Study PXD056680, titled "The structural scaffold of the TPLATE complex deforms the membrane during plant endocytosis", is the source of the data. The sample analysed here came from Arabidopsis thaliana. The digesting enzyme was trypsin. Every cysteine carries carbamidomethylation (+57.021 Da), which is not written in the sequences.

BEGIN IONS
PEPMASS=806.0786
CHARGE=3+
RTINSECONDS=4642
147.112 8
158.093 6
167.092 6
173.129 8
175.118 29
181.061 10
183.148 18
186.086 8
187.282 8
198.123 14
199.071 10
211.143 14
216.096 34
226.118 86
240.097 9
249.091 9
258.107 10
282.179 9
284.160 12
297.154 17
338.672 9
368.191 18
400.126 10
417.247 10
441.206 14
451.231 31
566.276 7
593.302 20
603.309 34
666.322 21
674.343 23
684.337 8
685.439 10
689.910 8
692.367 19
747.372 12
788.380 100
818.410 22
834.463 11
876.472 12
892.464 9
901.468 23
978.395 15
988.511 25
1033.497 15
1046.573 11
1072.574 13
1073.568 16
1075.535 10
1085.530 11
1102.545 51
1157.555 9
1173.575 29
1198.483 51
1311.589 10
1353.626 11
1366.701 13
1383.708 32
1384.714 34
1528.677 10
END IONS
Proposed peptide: SQPQPQPQAAPLANSLNAGELER
Confidence in the match: firm, 99%
Other possibilities: none
Intensity explained: 72% | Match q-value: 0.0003 | Residues the ladder does not order: S1-Q2, P3-Q4, P5-Q6, P7-A10, P11-L12, G19-E20, L21-E22
Peak labels: 788.38 is y7; 226.12 is int QP; 1102.55 is y10; 216.10 is b2; 603.31 is y5; 1384.71 is y13 isotope; 1383.71 is y13; 451.23 is y8++; 175.12 is y1; 1173.58 is y11; 988.51 is y9; 674.34 is y6; 901.47 is y8; 818.41 is y16-H2O++; 666.32 is b6; 593.30 is int PQPQAA; 692.37 is y13++; 183.15 is int PL-CO; 368.19 is int PQAA; 297.15 is int PQA; 1033.50 is b10; 198.12 is int QP-CO; 211.14 is int PL; 441.21 is b4; 1366.70 is y13-NH3; 1085.53 is y10-NH3; 417.25 is y3; 258.11 is int AGE; 199.07 is b2-NH3; 240.10 is int AGE-H2O; 282.18 is int APL; 186.09 is int AN; 158.09 is y1-NH3